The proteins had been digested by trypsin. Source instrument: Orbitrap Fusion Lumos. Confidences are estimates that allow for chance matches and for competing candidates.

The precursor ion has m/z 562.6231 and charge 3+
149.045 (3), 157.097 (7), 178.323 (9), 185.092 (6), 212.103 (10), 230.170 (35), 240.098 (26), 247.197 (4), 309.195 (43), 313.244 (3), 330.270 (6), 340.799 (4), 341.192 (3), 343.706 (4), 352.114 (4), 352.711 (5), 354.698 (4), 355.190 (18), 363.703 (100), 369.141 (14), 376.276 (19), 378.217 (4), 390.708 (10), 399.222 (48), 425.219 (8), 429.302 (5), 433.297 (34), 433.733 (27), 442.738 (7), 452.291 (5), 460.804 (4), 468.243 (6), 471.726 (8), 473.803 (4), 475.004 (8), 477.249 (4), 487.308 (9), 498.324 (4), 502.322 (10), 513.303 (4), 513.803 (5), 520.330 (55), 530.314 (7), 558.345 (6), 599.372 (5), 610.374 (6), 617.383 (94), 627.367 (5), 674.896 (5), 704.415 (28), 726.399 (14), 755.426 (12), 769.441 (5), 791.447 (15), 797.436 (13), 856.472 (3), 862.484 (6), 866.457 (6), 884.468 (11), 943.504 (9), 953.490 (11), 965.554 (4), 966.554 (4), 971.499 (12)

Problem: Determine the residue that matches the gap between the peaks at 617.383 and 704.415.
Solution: Observed difference: 87.032. Matching residue: serine (S). Residue mass: 87.032.

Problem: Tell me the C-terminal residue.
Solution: Lysine [K].

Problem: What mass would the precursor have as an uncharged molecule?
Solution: Mass (neutral) 1684.847 Da, computed as (m/z − 1.00728) × 3.

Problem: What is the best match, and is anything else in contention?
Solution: (+42.01)-S(+79.97)QEK(+229.16)ASSPSGK(+229.16) (0.99)

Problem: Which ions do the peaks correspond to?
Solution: 363.703 [b4-H3PO4++] | 617.383 [y4+] | 520.330 [y3+] | 399.222 [b5-H3PO4++] | 309.195 [y4++] | 230.170 [whole tag] | 433.297 [y2+] | 704.415 [y5+] | 240.098 [b2-H3PO4+] | 376.276 [y1+] | 791.447 [y6+] | 726.399 [b4-H3PO4+] | 369.141 [b3-H3PO4+] | 797.436 [b5-H3PO4+] | 971.499 [b7-H3PO4+] | 884.468 [b6-H3PO4+] | 502.322 [y3-H2O+] | 487.308 [internal-EK(+229.16)] | 442.738 [b6-H3PO4++] | 157.097 [internal-SP-CO] | 610.374 [y8++] | 558.345 [internal-EK(+229.16)A] | 862.484 [y7+] | 185.092 [internal-SP] | 352.711 [y5++] | 429.302 [internal-K(+229.16)A] | 599.372 [y4-H2O+] | 674.896 [y9++] | 343.706 [y5-H2O++]

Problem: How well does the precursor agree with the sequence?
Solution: m/z (calc) = 562.6219; error = +2.1 ppm.

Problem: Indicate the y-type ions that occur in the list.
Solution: y1, y2, y3, y4, y5, y6, y7, y8 and y9.

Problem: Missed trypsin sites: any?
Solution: The sequence shows 1: after K4.